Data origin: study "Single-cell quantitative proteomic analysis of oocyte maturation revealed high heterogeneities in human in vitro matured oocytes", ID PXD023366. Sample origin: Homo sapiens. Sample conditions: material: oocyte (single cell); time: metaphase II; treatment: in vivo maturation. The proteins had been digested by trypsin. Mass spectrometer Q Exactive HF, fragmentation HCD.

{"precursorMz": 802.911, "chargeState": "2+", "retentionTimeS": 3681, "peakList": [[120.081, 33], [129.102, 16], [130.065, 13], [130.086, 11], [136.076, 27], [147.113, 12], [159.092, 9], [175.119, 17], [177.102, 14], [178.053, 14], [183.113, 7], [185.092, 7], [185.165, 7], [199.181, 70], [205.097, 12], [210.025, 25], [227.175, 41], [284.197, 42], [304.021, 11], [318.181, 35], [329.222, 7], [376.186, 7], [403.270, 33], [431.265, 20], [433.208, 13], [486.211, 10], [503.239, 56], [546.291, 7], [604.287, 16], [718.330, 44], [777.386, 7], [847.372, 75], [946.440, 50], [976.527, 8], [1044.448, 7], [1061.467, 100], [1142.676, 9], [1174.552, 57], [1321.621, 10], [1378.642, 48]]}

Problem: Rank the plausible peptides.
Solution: LLGFLDVENTPC[+57.0215]AR (prob. 0.99)

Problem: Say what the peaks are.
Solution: 1061.467 [y9+]; 847.372 [y7+]; 199.181 [a2+]; 1174.552 [y10+]; 503.239 [y4+]; 946.440 [y8+]; 1378.642 [y12+]; 718.330 [y6+]; 284.197 [b3+]; 227.175 [b2+]; 318.181 [LGF internal]; 403.270 [a4+]; 120.081 [Imm-F]; 431.265 [b4+]; 175.119 [y1+]; 604.287 [y5+]; 177.102 [GF-CO internal]; 433.208 [GFLD internal]; 205.097 [GF internal]; 1321.621 [y11+]; 486.211 [y4-NH3+]; 1044.448 [y9-NH3+]; 376.186 [FLD internal]

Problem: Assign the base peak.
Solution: The ion y9+ accounts for m/z 1061.467: the last 9 residues (DVENTPCAR), charge 1+.